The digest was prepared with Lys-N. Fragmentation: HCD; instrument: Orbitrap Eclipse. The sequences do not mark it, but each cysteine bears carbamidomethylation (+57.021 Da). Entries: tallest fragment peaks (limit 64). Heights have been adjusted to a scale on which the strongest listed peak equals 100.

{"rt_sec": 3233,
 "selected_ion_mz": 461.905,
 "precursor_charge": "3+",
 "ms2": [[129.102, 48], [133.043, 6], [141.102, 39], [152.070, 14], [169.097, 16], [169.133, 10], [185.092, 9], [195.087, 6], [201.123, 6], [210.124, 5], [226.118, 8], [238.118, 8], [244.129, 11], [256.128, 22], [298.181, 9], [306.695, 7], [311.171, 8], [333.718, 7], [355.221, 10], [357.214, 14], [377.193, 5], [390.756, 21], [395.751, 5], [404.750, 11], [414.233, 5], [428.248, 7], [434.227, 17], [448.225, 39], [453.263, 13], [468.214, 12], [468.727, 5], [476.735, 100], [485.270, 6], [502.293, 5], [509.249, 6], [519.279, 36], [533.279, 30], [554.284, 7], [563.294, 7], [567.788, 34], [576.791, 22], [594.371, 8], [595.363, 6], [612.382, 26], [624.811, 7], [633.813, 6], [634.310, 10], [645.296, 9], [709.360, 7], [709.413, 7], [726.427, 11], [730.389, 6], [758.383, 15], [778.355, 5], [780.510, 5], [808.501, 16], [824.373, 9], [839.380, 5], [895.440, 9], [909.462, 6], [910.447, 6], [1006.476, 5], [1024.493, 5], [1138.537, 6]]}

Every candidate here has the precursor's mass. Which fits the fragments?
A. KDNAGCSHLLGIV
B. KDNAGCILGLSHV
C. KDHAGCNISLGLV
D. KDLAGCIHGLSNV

D, peptide KDLAGCIHGLSNV. In terms of matched b and y ions, the counts are 2 for A, 2 for B, 3 for C and 12 for D.

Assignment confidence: 0.99
Matched peaks: b2 at 244.129, b3 at 357.214, b4 at 428.248, b5 at 485.270, b6 at 645.296, b7 at 758.383, b8 at 895.440, b8++ at 448.225, b9++ at 476.735, b10++ at 533.279, b11++ at 576.791, b12++ at 633.813, y4-H2O at 414.233, b2-H2O at 226.118, b11-H2O++ at 567.788, b12-H2O++ at 624.811, a7 at 730.389, imm(C(cam)) at 133.043